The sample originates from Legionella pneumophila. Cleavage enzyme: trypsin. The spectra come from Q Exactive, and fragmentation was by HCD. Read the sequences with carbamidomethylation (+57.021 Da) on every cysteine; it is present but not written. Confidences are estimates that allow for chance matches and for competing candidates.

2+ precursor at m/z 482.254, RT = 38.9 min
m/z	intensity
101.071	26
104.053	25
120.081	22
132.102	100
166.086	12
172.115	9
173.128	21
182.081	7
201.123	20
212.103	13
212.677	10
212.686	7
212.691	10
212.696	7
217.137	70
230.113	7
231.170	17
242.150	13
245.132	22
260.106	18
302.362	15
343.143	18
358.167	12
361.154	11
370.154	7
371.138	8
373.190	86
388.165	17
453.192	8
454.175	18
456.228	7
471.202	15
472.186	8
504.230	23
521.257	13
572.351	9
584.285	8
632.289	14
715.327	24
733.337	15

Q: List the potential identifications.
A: MIQMQTVL
Estimated confidence: high

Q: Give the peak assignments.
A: 132.10 = y1 | 373.19 = b3 | 217.14 = a2 | 101.07 = immonium Q | 104.05 = immonium M | 715.33 = b6-H2O | 504.23 = b4 | 245.13 = b2 | 173.13 = TV-CO internal | 201.12 = TV internal | 260.11 = QM internal | 343.14 = MQT-H2O internal | 231.17 = y2 | 388.17 = QMQ internal | 733.34 = b6 | 632.29 = b5 | 212.10 = QT-H2O internal | 242.15 = IQ internal | 361.15 = MQT internal | 230.11 = QT internal

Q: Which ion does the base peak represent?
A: The identity of the m/z 132.102 peak is y1: the last residue (L), charge 1+.